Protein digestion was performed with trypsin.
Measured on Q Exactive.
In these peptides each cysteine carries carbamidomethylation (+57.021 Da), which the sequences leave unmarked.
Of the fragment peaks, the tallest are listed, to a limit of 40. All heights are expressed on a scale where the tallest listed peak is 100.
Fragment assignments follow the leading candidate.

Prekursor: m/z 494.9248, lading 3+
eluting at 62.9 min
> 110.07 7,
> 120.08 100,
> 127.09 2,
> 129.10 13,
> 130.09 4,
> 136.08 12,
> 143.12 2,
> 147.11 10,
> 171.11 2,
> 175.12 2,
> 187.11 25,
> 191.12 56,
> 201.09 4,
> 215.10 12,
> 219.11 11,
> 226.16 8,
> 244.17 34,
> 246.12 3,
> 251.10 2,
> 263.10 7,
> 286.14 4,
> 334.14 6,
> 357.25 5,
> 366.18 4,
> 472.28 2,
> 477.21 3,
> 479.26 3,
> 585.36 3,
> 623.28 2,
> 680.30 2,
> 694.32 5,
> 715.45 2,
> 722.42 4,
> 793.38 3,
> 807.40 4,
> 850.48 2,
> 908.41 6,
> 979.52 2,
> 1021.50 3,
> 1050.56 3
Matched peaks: 147.11 y1, 244.17 y2, 357.25 y3, 472.28 y4, 585.36 y5, 722.42 y6, 850.48 y7, 979.52 y8, 1050.56 y9, 219.11 b2, 334.14 b3, 129.10 y1-18, 130.09 y1-17, 226.16 y2-18, 191.12 a2, 143.12 internal-VA-28, 171.11 internal-VA, 187.11 internal-DV-28, 201.09 internal-AE, 215.10 internal-DV, 263.10 internal-FD, 286.14 internal-DVA, 366.18 internal-HLD, 479.26 internal-HLDI, 110.07 immonium H, 120.08 immonium F
Call: AFDVAEQHLDIPK
Assignment confidence: secure, 99%
Formula: C67H103N17O21 | Theoretical neutral mass: 1481.7514 Da | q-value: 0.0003 | Peptide ends: one end was not made by the enzyme | Residues whose order the peaks leave open: A1-F2